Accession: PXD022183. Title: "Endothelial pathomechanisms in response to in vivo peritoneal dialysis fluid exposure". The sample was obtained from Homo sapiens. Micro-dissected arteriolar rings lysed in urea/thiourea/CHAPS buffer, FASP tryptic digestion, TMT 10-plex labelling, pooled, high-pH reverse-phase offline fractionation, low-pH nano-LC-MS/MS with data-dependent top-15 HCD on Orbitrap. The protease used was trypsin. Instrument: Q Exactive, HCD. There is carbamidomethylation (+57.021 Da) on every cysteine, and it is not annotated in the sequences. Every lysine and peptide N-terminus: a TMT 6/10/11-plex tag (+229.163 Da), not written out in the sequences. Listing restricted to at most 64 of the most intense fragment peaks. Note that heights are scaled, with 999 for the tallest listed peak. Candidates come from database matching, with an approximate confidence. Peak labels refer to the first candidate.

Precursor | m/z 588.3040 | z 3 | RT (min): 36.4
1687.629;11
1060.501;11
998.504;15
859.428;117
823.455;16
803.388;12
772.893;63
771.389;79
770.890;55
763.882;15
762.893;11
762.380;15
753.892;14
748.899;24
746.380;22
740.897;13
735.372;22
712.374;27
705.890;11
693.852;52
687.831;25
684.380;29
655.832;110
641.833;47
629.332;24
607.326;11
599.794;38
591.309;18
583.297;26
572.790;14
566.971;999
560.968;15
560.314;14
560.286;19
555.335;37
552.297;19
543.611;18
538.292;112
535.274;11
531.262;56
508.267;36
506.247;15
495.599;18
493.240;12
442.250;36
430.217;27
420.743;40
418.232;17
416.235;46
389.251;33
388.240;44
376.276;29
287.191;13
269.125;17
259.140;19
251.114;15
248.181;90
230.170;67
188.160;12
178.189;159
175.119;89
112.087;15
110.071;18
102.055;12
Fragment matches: 102.055 is Imm-E; 112.087 is Imm-R-NH3; 175.119 is y1; 230.170 is tag ion; 259.140 is y2-NH3; 389.251 is y3; 430.217 is y8++; 442.250 is b2-CH4SO; 506.247 is b2; 508.267 is y9++; 555.335 is b3-CH4SO; 566.971 is parent-CH4SO+++; 572.790 is y10++; 629.332 is y11++; 684.380 is b4-CH4SO; 687.831 is b10++; 693.852 is y12++; 735.372 is b11-H2O++; 746.380 is y7; 859.428 is y8; 998.504 is y9-NH3
Ranked matches:
1. M[Oxidation]ELERP[Oxidation]GGNEITR	more likely than not, 70%